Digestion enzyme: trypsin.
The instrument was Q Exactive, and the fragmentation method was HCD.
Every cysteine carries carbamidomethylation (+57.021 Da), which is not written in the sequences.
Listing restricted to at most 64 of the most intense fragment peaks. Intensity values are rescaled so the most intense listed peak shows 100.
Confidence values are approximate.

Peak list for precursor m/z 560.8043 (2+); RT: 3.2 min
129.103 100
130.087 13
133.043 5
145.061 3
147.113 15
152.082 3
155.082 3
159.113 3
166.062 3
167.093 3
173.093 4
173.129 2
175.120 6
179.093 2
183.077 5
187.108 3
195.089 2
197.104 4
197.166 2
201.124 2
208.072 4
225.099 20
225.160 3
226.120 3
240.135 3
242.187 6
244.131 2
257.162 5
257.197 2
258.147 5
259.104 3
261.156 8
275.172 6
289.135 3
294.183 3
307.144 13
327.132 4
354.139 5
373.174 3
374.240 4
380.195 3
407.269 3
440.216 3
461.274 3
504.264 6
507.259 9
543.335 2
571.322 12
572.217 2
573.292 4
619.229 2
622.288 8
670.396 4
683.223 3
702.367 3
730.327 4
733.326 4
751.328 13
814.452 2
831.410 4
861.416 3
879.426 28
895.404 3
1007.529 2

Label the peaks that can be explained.
y(1) = 147.113, y(2) = 307.144, y(4) = 507.259, y(5) = 622.288, y(6) = 751.328, y(7) = 879.426, y(7)^2+ = 440.216, y(8) = 1007.529, y(8)^2+ = 504.264, b(2) = 242.187, y(1)-H2O = 129.103, y(1)-NH3 = 130.087, y(2)-H2O = 289.135, y(6)-H2O = 733.326, y(7)-H2O = 861.416, b(2)-NH3 = 225.160, int KED = 373.174, immonium C(cam) = 133.043

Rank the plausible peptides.
LKKEDSLCK - 0.99

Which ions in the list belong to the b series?
b2.

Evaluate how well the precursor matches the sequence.
The calculated value is m/z 560.8052, and the resulting error is -1.6 ppm.

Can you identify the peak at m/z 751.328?
The identity of the m/z 751.328 peak is y(6): the last 6 residues (EDSLCK), charge 1+.

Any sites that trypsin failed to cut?
The chain stayed uncut after K2 and K3, which makes 2.